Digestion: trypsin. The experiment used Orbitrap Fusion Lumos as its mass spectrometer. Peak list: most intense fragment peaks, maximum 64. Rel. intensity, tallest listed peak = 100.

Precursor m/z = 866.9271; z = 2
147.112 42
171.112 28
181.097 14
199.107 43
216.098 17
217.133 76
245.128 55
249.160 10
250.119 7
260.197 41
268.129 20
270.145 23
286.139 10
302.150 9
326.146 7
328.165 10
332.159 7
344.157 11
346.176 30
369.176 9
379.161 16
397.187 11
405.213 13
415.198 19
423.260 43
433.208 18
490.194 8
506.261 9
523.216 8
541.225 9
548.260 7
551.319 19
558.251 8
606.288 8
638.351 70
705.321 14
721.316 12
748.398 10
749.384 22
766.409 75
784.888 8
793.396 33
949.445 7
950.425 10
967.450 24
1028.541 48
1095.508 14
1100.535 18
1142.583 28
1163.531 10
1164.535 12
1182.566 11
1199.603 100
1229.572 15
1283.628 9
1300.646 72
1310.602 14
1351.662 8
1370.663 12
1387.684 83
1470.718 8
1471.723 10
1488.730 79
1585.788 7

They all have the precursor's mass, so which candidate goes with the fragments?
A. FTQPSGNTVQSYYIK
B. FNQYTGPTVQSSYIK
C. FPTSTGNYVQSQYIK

C
Matches (b and y ions) = 6 for A, 7 for B and 21 for C.

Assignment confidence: near certain, 99%
Fragment annotation: 147.112 (y1); 260.197 (y2); 423.260 (y3); 551.319 (y4); 638.351 (y5); 766.409 (y6); 1028.541 (y8); 1142.583 (y9); 1199.603 (y10); 1300.646 (y11); 1387.684 (y12); 1488.730 (y13); 1585.788 (y14); 793.396 (y14++); 245.128 (b2); 346.176 (b3); 433.208 (b4); 705.321 (b7); 967.450 (b9); 1095.508 (b10); 1310.602 (b12); 748.398 (y6-H2O); 749.384 (y6-NH3); 506.261 (y8-NH3++); 1283.628 (y11-NH3); 1370.663 (y12-NH3); 1470.718 (y13-H2O); 784.888 (y14-NH3++); 328.165 (b3-H2O); 415.198 (b4-H2O); 949.445 (b9-H2O); 950.425 (b9-NH3); 1164.535 (b11-H2O); 217.133 (a2); 405.213 (a4); 171.112 (PT-CO internal); 181.097 (PT-H2O internal); 199.107 (PT internal); 216.098 (QS internal); 268.129 (PTS-H2O internal); 286.139 (PTS internal); 326.146 (QSQ-H2O internal); 344.157 (QSQ internal); 379.161 (SQY internal); 558.251 (PTSTGN internal); 1471.723 (y13-H2O isotope)